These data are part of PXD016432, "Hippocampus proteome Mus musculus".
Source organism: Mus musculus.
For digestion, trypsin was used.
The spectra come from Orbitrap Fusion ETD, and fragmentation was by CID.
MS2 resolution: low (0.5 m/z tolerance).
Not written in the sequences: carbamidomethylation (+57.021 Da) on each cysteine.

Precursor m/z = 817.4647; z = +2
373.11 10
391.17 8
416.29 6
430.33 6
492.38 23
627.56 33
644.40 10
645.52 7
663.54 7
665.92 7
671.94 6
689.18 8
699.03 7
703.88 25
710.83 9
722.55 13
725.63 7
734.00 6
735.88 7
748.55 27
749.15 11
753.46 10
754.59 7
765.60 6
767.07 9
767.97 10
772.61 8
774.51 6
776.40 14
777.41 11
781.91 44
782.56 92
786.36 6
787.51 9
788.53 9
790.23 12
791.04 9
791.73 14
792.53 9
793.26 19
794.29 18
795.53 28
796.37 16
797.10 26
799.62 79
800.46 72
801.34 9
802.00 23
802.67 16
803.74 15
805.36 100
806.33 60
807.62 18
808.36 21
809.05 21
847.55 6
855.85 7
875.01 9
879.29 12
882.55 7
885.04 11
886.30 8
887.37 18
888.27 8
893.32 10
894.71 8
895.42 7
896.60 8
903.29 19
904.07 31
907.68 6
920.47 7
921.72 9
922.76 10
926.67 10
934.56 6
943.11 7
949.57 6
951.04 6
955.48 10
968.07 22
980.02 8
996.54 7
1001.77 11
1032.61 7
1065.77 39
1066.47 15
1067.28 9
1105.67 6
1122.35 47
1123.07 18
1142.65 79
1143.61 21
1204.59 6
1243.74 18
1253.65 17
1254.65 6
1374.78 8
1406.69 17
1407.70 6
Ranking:
1. [+43.0058]-FTVTPSTTQVVGILK [toss-up, 40%]
Ions assigned: 373.11 b3-H2O or y3, 391.17 b3, 430.33 y4, 492.38 b4, 671.94 y13(2+), 722.55 y14(2+), 808.36 prec-H2O(2+), 1105.67 b10, 1142.65 y11, 1143.61 y11 M+1, 1204.59 b11, 1243.74 y12, 1374.78 b13